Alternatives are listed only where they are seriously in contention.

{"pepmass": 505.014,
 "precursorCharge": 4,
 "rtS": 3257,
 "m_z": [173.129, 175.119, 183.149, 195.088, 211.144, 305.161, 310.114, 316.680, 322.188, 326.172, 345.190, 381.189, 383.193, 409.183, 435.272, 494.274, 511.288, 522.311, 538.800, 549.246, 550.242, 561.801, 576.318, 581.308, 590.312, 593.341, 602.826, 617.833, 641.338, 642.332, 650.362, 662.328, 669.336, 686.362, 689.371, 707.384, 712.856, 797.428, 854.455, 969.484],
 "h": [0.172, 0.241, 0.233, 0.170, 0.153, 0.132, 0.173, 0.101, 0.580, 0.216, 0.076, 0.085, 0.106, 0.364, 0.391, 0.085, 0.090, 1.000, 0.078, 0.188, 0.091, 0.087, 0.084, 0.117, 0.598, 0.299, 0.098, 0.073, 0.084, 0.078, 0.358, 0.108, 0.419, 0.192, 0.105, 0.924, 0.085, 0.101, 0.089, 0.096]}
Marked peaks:
y(1) 175.119
y(2) 322.188
y(3) 435.272
y(5) 593.341
y(6) 650.362
y(7) 707.384
b(2) 195.088
b(3) 310.114
b(4) 409.183
b(6) 669.336
b(7) 797.428
b(10)++ 561.801
b(11)++ 590.312
b(14)++ 712.856
y(2)-NH3 305.161
y(5)-NH3 576.318
y(6)-H2O++ 316.680
y(7)-H2O 689.371
y(7)-H2O++ 345.190
b(11)-H2O++ 581.308
a(4) 381.189
a(6) 641.338
int. PL-CO 183.149
int. PL 211.144
int. PLD 326.172
int. PLDG 383.193
Sequences that fit:
- HGDVIFKPLDGMGGASIFR (very high, 99%)
Molecular formula: C91H141N25O25S | From protein: Glutathione synthetase (gshB, Q7M7H8) | Protein's organism: Photorhabdus laumondii | Precursor neutral mass: 2016.027 Da

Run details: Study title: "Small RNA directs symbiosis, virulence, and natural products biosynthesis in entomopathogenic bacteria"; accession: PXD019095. The material is from Photorhabdus laumondii. The study examines how the Hfq-dependent small RNA ArcZ controls specialized metabolite production in entomopathogenic bacteria by base-pairing with the mRNA of the repressor HexA. Label-free proteomics of bacterial cell pellets was used alongside transcriptomics to describe the regulon. Digestion protease: trypsin. The instrument in this experiment was Q Exactive.